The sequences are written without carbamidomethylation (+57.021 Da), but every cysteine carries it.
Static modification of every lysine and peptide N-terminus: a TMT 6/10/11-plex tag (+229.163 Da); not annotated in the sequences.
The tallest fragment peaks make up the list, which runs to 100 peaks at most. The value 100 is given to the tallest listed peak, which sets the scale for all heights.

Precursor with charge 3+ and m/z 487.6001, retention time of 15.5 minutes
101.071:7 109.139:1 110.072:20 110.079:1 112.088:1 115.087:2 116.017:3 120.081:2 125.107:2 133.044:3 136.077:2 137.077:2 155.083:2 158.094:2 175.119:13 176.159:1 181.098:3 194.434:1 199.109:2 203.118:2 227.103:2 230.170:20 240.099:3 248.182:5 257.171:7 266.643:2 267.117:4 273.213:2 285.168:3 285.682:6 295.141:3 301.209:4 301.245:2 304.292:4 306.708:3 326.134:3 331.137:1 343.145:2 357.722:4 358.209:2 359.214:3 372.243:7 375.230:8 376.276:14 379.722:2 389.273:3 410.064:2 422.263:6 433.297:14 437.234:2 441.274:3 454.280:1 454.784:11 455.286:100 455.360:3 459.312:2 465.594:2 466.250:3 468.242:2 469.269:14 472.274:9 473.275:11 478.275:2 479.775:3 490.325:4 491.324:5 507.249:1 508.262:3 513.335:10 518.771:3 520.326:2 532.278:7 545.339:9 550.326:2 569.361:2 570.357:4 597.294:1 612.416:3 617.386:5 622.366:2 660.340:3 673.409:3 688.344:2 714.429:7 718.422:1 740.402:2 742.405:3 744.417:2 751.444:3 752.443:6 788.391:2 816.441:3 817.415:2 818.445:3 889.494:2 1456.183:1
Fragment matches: {"101.071": "immonium Q", "112.088": "immonium R-NH3", "133.044": "immonium C(cam)", "158.094": "y1-NH3", "175.119": "y1", "230.170": "cleaved tag", "273.213": "a1", "301.209": "b1", "358.209": "y3-NH3", "372.243": "b2", "375.230": "y3", "532.278": "b3", "545.339": "y5", "660.340": "b4", "673.409": "y6", "788.391": "b5"}
Hits:
1) AACQQQAVTVR (confidence 0.90)
Modified residues: only the fixed ones
Elemental formula: C57[13C]4H106N19[15N]O19S
Calculated mass: 1459.7768 Da
Cleavages seen: 8 of 10
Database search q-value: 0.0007
From protein: PAXX, non-homologous end joining factor (Paxx, A0A0G2QC22)
Location: 100-110
Organism: Rattus norvegicus
Neutral mass: 1459.778 Da

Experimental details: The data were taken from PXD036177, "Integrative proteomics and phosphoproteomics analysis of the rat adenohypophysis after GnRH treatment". Source organism: Rattus norvegicus. Adenohypophysis lysed in 8 M urea, reduced, alkylated, trypsin digested, TMT labelled, high-pH reverse-phase fractionated, IMAC phosphopeptide enrichment; EASY-nLC 1200 nanoLC coupled to Q Exactive HF-X, DDA, MaxQuant. The sample: material: adenohypophysis; multiplexed conditions: negative control and GnRH (gonadorelin) treated. The proteins underwent trypsin digestion. MS/MS fragmentation: HCD.